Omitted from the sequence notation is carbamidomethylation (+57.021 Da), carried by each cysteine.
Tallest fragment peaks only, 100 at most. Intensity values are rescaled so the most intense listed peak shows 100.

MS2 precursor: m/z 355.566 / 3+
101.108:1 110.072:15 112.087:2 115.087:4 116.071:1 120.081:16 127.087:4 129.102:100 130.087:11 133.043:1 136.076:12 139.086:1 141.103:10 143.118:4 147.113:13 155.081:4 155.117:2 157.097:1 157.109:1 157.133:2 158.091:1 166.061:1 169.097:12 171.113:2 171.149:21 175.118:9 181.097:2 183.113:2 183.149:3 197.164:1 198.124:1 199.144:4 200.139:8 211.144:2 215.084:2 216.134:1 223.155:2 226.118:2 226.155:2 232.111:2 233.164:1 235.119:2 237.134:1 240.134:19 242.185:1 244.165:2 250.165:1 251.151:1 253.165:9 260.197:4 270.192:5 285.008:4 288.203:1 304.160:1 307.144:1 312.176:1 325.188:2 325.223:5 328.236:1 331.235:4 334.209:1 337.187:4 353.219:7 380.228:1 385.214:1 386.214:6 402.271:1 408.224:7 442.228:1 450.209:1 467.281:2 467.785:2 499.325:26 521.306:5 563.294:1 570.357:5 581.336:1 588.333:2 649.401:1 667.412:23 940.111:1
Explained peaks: {"imm. K": 101.108, "y1-H2O": 129.102, "y1-NH3": 130.087, "y1": 147.113, "a2": 171.149, "b2": 199.144, "int. APA": 240.134, "a3": 242.185, "y5++": 250.165, "y2": 260.197, "y3": 331.235, "y7++": 334.209, "int. PAPA": 337.187, "int. PAAL": 353.219, "y4": 402.271, "int. PAPAA": 408.224, "y5": 499.325, "int. PAPAAL": 521.306, "y6": 570.357, "y7": 667.412}
Potential peptides:
1. VVAKPAPAALK	99%
Chemical formula: C50H89N13O12 | Backbone bonds with an ion: 8 of 10 | Species: Neurospora crassa | Measured neutral mass: 1063.676 Da | Order taken from the database: A3-K4

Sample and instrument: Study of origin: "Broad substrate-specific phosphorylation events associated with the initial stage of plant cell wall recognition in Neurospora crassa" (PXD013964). Organism of origin: Neurospora crassa. Protein digestion was performed with trypsin. The spectra were recorded on Q Exactive.